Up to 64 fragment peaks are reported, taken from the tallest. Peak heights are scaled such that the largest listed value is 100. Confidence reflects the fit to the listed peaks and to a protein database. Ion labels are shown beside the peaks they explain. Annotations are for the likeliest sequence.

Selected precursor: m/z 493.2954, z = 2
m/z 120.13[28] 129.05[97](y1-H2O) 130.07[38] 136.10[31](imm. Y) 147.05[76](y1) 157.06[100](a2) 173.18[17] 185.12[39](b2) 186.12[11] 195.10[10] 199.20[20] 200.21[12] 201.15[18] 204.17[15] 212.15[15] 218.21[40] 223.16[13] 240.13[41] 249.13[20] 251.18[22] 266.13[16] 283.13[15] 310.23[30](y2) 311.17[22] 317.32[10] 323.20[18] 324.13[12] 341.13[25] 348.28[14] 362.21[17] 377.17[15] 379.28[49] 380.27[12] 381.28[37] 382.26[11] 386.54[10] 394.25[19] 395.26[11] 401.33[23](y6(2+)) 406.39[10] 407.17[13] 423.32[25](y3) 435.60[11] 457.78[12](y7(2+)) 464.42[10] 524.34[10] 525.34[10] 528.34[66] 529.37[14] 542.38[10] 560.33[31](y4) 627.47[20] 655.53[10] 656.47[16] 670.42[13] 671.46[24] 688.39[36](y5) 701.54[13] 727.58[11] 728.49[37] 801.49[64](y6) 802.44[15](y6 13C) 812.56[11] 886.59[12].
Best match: ALIQHLYK
P(correct): 0.99
Lower-ranked matches: none found
Calculated monoisotopic mass: 984.5757 Da; Error: +0.6 ppm; Intensity explained: 38%; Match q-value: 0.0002; From protein: 2,3-bisphosphoglycerate-dependent phosphoglycerate mutase (gpmA, P57390); Observed mass: 984.576 Da

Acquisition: Species: Buchnera aphidicola str. APS (Acyrthosiphon pisum). Tests a procedure to isolate flagellum basal body complexes from the membrane of the aphid endosymbiont Buchnera aphidicola. Samples were taken at five successive purification steps (lysate, pH 10, first spin, third spin, final pellet) and analysed by proteomics to follow the enrichment of flagellum-related proteins. Buchnera cells isolated from pea aphids, lysed (lysozyme, EDTA, Triton, DNase), pH 10, 5000g spins, 30,000g pellet in TET buffer; SDS-PAGE bands excised; C18 nanoLC-MS/MS on Orbitrap Fusion, HCD; SEQUEST/Proteome Discoverer. Experimental condition: strain: APS (symbiont of Acyrthosiphon pisum); material: Buchnera cells isolated from pea aphids; host: Acyrthosiphon pisum line LSR1, 4th instar. Digestion was done with trypsin. The instrument was Orbitrap Fusion. Fragment m/z values are accurate only to about 0.5.